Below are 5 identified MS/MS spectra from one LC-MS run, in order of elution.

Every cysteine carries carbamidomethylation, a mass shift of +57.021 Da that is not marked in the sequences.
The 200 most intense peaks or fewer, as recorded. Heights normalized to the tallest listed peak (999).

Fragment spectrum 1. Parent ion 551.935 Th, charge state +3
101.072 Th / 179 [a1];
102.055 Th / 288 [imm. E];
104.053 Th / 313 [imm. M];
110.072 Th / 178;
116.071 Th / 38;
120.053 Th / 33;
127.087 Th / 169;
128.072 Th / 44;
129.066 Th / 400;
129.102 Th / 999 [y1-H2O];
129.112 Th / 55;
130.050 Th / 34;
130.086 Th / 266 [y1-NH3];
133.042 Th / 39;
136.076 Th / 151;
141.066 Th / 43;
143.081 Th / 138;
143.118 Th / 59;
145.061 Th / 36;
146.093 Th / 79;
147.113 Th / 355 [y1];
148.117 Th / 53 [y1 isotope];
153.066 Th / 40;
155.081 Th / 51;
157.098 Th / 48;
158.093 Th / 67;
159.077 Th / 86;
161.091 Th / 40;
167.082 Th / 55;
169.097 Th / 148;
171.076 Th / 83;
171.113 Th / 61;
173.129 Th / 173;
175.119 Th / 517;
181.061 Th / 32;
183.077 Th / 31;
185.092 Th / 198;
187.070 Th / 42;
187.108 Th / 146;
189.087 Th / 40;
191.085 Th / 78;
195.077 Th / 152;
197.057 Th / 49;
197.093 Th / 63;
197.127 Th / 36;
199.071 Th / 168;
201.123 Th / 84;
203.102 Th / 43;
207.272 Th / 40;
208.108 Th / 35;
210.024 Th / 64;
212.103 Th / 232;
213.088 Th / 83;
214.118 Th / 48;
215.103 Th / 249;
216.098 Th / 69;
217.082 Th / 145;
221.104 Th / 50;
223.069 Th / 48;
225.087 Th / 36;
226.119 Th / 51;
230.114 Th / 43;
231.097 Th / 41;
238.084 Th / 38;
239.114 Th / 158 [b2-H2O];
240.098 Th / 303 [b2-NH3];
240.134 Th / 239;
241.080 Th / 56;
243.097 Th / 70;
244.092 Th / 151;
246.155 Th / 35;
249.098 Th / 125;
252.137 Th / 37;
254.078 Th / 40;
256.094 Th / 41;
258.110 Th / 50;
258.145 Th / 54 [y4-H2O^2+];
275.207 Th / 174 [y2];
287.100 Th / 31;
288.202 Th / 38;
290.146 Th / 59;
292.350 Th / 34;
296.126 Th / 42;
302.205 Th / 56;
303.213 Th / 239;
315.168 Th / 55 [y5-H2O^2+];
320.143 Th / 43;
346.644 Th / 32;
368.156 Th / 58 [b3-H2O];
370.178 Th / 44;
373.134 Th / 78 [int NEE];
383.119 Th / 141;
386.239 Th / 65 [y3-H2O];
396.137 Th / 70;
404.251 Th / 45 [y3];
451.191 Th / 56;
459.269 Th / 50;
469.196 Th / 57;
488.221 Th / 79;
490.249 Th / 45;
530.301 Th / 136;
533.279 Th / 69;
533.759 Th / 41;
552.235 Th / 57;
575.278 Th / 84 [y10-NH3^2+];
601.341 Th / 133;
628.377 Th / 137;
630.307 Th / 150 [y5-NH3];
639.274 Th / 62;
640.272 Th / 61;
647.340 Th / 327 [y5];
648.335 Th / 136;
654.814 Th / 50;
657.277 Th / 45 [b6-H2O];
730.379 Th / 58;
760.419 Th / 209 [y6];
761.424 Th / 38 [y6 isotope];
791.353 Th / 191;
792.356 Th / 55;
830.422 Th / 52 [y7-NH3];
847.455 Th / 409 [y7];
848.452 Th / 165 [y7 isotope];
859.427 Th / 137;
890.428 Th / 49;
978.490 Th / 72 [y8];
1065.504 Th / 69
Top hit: QQETTSMSLNEEKK as its M+1 isotope [confident]
Chemical formula: C66H113N19O28S | Backbone bonds with an ion: 7 of 13

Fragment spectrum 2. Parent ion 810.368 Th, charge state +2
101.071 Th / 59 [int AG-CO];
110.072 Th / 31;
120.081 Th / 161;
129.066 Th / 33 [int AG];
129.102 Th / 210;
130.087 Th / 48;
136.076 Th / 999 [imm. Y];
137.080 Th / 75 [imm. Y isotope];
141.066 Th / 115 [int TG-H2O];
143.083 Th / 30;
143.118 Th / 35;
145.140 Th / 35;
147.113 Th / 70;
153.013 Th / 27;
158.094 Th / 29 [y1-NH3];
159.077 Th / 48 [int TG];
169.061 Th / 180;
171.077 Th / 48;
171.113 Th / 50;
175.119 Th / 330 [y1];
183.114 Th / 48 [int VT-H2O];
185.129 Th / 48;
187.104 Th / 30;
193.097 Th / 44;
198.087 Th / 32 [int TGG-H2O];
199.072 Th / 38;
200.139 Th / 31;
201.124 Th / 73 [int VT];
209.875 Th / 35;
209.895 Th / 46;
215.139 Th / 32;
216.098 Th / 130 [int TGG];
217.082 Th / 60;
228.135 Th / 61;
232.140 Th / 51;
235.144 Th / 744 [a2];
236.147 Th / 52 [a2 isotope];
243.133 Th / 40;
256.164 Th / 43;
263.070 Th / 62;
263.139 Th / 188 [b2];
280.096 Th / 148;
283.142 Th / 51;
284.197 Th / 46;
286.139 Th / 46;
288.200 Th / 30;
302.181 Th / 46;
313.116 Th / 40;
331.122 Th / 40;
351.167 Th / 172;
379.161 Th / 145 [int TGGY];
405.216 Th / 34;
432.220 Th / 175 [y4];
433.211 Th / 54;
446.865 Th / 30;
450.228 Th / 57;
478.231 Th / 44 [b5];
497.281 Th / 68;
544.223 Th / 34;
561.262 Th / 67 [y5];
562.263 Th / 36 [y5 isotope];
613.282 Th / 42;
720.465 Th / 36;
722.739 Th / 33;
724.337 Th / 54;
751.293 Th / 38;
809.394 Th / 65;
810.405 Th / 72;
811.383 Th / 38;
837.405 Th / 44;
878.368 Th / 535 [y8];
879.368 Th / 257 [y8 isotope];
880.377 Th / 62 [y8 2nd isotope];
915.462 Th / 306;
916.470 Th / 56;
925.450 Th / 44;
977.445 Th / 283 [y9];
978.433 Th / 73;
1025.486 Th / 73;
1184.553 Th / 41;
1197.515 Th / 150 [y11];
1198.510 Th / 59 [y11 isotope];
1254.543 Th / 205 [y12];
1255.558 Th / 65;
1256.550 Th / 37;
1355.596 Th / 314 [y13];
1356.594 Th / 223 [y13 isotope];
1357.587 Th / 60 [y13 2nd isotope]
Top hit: YVTGGYVGMEEAGER as its M+2 isotope [confident]
Chemical formula: C69H104N18O25S | Backbone bonds with an ion: 9 of 14

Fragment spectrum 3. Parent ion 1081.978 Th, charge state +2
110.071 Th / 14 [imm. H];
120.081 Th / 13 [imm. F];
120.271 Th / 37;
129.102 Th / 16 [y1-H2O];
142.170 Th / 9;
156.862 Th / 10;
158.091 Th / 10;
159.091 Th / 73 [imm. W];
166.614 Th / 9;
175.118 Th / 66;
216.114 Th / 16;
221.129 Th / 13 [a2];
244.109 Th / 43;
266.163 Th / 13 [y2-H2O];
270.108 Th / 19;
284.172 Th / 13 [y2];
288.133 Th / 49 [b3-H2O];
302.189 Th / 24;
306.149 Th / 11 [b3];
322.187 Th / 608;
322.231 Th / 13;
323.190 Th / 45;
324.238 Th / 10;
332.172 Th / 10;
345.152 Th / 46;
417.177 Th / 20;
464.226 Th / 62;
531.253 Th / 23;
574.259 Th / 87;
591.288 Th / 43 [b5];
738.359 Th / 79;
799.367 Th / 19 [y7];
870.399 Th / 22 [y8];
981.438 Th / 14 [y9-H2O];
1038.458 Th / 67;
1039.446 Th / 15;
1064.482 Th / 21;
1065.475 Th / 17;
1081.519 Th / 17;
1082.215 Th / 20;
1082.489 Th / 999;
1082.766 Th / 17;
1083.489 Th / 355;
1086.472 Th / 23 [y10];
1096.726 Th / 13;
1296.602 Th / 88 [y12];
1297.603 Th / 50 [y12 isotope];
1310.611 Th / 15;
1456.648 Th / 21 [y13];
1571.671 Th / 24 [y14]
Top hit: FTGWVDCPLSEAGEEEAHK as its M+1 isotope [fairly confident]
Chemical formula: C94H136N24O33S | Backbone bonds with an ion: 8 of 18

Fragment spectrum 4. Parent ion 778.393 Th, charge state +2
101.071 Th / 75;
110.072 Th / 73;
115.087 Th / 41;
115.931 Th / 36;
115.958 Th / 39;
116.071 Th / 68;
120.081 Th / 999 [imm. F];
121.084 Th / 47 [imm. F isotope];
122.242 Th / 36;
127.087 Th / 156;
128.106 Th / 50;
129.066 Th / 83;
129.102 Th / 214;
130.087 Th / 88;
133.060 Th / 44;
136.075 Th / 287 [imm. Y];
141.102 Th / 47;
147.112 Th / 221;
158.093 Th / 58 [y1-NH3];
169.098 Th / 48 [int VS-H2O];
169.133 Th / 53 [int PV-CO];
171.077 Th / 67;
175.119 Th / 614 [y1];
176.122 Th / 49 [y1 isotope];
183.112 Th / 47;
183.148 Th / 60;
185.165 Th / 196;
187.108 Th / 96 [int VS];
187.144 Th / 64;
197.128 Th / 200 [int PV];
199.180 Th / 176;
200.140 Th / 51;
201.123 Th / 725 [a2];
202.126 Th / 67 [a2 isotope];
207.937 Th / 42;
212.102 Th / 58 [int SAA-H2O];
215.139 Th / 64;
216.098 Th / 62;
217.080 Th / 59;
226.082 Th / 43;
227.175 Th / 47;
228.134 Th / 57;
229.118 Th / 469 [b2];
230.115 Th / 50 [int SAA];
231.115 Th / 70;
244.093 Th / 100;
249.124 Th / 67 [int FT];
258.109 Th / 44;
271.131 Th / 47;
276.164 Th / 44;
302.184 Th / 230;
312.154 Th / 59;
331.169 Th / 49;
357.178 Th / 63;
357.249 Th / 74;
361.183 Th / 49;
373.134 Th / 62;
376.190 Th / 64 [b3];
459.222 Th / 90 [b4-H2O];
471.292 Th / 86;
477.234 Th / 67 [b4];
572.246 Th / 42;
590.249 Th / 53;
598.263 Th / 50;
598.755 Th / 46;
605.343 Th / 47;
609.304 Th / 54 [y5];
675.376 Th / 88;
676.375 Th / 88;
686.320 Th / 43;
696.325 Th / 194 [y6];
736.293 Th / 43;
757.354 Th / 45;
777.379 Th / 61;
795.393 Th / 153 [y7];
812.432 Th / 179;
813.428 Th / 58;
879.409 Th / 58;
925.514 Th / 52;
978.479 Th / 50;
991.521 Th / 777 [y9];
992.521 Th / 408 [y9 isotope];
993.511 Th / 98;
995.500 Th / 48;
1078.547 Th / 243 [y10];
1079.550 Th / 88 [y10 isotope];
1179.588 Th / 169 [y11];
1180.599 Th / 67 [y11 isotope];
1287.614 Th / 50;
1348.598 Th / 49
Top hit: DLFTSPVVSAAYER as its M+1 isotope [confident]
Chemical formula: C70H107N17O23 | Backbone bonds with an ion: 8 of 13

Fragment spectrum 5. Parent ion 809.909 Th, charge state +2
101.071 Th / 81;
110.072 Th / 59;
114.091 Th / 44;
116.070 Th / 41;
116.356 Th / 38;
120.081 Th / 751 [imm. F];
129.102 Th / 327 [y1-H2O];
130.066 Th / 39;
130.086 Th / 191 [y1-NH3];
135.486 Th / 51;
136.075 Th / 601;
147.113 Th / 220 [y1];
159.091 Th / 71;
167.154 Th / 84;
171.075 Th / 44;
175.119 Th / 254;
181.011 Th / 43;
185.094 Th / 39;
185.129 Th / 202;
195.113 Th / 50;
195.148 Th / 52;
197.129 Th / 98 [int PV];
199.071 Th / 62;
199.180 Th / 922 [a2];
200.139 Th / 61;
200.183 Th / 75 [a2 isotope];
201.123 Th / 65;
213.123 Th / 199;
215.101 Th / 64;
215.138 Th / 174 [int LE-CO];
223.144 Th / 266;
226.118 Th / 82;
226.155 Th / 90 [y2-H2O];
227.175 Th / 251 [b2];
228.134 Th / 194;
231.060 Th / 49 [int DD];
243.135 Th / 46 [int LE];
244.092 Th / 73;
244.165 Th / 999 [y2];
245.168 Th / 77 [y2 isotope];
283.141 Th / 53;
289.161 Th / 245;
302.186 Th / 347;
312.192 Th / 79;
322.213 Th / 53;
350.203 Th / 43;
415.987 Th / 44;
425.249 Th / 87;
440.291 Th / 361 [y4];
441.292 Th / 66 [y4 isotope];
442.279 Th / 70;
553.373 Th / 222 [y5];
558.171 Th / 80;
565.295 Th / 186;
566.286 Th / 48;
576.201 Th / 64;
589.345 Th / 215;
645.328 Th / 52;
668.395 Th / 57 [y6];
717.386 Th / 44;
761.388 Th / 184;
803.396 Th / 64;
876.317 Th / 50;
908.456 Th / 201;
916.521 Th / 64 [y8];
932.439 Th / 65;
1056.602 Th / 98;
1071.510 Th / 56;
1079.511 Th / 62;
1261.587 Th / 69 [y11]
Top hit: LLEDDDTFDLPVPK as its M+2 isotope [confident]
Chemical formula: C73H113N15O26 | Backbone bonds with an ion: 8 of 13

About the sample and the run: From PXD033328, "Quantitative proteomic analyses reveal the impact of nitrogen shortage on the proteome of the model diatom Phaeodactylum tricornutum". The sample derives from Phaeodactylum tricornutum. Enzyme: trypsin. Spectra from Q Exactive HF, fragmentation method HCD.